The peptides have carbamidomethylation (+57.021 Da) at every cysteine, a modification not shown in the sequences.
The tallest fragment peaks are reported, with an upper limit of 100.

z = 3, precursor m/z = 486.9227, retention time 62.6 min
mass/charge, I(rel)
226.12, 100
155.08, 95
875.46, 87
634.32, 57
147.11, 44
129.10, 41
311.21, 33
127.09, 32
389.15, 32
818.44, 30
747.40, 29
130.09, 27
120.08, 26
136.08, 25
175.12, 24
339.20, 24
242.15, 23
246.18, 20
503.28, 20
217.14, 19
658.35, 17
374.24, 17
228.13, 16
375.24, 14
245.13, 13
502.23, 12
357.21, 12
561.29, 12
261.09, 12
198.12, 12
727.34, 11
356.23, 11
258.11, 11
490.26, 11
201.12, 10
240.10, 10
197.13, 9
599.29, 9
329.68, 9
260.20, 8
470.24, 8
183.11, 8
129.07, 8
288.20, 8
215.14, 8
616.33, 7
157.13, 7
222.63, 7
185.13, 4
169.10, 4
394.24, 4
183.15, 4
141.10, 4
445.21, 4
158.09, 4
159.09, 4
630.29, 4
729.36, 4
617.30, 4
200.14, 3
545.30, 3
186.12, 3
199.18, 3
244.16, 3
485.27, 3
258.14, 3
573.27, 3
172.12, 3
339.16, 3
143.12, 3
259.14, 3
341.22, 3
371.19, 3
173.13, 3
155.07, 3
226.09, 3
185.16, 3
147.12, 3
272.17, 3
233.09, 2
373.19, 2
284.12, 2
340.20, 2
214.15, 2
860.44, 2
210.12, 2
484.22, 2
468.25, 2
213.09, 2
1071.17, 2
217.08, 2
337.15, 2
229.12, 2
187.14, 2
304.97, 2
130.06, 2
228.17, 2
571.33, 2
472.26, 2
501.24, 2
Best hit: MLLNVETPADVTR
P(correct): 90%
Calculated mass: 1457.7548 Da; Matched intensity: 11%; Cleavages seen: 8 of 12; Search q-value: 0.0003; Taxon: Mus musculus
Annotated peaks: y1 175.12; y3 375.24; y4 490.26; y5 561.29; y6 658.35; y6(2+) 329.68; b2 245.13; b4 472.26; b5 571.33; y1-NH3 158.09; y2-NH3 259.14; b3-H2O 340.20; a2 217.14

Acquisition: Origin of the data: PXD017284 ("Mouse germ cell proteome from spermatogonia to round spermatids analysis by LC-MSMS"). Sample origin: Mus musculus. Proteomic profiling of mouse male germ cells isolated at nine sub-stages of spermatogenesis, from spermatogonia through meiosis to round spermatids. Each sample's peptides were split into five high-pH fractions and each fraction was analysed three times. Recorded for this sample: material: male germ cells; fraction: fraction 2. Protein digestion was performed with trypsin. Measured on Q Exactive HF (HCD).